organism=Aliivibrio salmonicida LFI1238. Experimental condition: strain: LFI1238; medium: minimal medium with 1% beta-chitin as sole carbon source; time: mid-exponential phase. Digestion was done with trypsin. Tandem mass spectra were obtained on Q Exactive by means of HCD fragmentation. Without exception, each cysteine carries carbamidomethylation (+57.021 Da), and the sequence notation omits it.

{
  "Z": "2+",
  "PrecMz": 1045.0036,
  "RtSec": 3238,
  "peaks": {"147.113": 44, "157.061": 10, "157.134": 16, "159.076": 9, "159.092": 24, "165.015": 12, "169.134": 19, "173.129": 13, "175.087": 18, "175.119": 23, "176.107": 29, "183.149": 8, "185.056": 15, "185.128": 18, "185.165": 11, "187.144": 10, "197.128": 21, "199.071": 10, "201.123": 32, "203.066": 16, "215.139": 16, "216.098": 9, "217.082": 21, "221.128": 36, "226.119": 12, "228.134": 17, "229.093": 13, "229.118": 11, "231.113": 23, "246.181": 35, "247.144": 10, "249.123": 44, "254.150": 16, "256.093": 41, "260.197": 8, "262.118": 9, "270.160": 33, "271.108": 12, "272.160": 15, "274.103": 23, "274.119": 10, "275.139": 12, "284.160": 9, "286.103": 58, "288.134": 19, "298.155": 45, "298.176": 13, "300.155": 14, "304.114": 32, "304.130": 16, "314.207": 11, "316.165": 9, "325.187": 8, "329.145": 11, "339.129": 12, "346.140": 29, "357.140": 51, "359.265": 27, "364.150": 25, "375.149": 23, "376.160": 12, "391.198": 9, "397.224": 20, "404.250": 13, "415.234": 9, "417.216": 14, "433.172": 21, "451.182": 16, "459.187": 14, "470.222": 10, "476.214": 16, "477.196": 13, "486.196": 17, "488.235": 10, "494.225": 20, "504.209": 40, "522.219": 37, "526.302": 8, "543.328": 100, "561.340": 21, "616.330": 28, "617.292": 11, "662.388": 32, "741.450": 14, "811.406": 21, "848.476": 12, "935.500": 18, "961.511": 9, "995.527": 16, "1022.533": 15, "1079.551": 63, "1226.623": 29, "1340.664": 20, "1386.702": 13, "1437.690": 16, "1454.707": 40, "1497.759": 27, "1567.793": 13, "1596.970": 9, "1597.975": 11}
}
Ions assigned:
m/z 147.113: y(1)
m/z 159.092: imm. W
m/z 221.128: a(2)
m/z 231.113: b(2)-H2O
m/z 246.181: y(2)
m/z 249.123: b(2)
m/z 254.150: SAI-H2O internal
m/z 256.093: DSA-H2O internal
m/z 272.160: SAI internal
m/z 274.103: DSA internal
m/z 286.103: TDS-H2O internal
m/z 304.114: TDS internal
m/z 346.140: b(3)-H2O
m/z 359.265: y(3)
m/z 364.150: b(3)
m/z 375.149: TDSA internal
m/z 376.160: NNF internal
m/z 415.234: W[Oxidation]LV internal
m/z 417.216: TW[Oxidation]L internal
m/z 433.172: b(4)-H2O
m/z 451.182: b(4)
m/z 494.225: a(5)
m/z 504.209: b(5)-H2O
m/z 522.219: b(5)
m/z 543.328: y(4)-H2O
m/z 561.340: y(4)
m/z 617.292: b(6)-H2O
m/z 662.388: y(5)
m/z 811.406: y(14)-NH3^2+
m/z 935.500: y(7)
m/z 1022.533: y(8)
m/z 1079.551: y(9)
m/z 1226.623: y(10)
m/z 1340.664: y(11)
m/z 1437.690: y(12)-NH3
m/z 1454.707: y(12)
m/z 1567.793: y(13)
Sequences that fit: {"FTDSAINNFGSSWTW[Oxidation]LVK": "fairly confident"}
Molecular formula: C97H137N23O29
Calculated mass: 2087.9953 Da
Explained intensity: 52%
Backbone bonds with an ion: 15 of 17
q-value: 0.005